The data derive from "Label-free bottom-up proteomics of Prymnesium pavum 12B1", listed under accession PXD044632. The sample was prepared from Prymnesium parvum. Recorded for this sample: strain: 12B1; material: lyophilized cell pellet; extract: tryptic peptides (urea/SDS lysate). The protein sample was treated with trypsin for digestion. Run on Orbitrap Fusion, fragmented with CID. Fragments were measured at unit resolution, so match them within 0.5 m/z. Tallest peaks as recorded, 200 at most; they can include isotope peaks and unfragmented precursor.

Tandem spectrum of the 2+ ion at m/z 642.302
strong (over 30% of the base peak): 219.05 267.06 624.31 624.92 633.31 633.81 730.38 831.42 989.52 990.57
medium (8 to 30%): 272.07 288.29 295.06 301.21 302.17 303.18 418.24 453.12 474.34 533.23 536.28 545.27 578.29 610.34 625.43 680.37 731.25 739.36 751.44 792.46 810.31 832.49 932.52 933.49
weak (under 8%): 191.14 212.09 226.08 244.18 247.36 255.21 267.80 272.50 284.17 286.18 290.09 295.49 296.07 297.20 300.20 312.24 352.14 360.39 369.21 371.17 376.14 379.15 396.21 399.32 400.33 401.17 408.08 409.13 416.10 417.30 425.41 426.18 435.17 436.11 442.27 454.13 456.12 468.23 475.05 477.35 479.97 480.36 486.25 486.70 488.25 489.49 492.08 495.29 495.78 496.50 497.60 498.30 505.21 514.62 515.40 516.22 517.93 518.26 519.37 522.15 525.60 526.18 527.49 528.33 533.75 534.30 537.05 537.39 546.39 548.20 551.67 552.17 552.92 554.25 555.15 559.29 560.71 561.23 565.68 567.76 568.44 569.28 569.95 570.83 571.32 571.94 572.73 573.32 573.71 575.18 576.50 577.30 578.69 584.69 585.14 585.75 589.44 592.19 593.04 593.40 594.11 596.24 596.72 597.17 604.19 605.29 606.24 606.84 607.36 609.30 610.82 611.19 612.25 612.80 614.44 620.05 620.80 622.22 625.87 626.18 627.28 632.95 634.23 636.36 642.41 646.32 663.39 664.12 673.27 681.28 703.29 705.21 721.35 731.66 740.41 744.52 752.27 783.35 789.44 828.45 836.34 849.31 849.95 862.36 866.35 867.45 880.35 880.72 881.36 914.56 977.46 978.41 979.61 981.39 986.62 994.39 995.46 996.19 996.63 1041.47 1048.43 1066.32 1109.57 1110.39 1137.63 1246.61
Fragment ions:
- 288.29: y2
- 417.30: y3
- 474.34: y4
- 545.27: y5
- 730.38: y7
- 831.42: y8
- 932.52: y9
- 989.52: y10
- 295.06: b2
- 352.14: b3
- 453.12: b4
- 554.25: b5
- 739.36: b7
- 810.31: b8
- 867.45: b9
- 1109.57: b11
- 435.17: b4-H2O
- 536.28: b5-H2O
- 721.35: b7-H2O
- 792.46: b8-H2O
- 849.31: b9-H2O
- 978.41: b10-H2O
- 267.06: a2
- 633.31: p-H2O^2
- 454.13: b4 M+1
- 546.39: y5 M+1
- 731.25: y7 M+1
- 740.41: b7 M+1
- 832.49: y8 M+1
- 933.49: y9 M+1
- 979.61: b10-H2O M+1
- 990.57: y10 M+1
- 1110.39: b11 M+1
Ranked matches:
1. YMGTTGQAGEIR [0.99]
PTMs: none; Chemical formula: C53H86N16O19S; Calculated monoisotopic mass: 1282.5976 Da; Share of listed intensity explained: 38%; Bond coverage: 9 of 11; Protein: Glycylpeptide N-tetradecanoyltransferase (AB1Y20_016382, A0AB34IDU0); Protein's organism: Prymnesium parvum; Neutral mass: 1282.589 Da; Residues the ladder does not order: Y1-M2, G6-Q7